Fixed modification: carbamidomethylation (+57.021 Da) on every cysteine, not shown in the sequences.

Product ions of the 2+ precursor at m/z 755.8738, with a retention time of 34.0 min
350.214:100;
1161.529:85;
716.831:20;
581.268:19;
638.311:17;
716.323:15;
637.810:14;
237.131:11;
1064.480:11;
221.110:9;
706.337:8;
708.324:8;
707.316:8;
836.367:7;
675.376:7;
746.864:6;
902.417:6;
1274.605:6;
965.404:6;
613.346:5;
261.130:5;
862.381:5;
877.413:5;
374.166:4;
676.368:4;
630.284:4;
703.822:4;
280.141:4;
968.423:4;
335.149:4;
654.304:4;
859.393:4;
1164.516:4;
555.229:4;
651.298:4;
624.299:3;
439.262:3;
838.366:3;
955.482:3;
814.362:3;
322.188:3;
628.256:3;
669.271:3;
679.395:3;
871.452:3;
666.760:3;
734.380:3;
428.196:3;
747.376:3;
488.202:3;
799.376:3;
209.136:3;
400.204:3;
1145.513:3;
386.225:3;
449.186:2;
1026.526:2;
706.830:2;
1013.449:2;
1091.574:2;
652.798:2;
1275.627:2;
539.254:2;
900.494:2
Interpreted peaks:
- 322.188: y2 +FR
- 624.299: y5 +MGN
- 836.367: y7 +PD
- 965.404: y8 +E
- 1064.480: y9 +V
- 1161.529: y10 +P
- 581.268: y10²⁺
- 1274.605: y11 +I
- 637.810: y11²⁺
- 706.337: y12²⁺ +H
- 237.131: b2 +VH
- 350.214: b3 +I
- 675.376: b6 +PVE
- 209.136: a2
- 746.864: parent-H2O²⁺
- 747.376: parent-NH3²⁺
- 638.311: y11²⁺ 13C
Peptide call: VHIPVEPDMGNFR (99%)
Modifications: none | Elemental formula: C67H103N19O19S | Calculated monoisotopic mass: 1509.7398 Da | Precursor error: -4.5 ppm | Intensity explained: 61% | Cleavages seen: 8 of 12 | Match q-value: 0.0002 | Protein: Tapemeasure protein (22, Q9B099) | Neutral mass: 1509.733 Da | Stretches of unproven order: P7-D8, M9-N11, F12-R13

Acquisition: Organism: Mycobacterium phage Bxb1. The protease here was trypsin. Spectra were acquired on timsTOF Pro 2.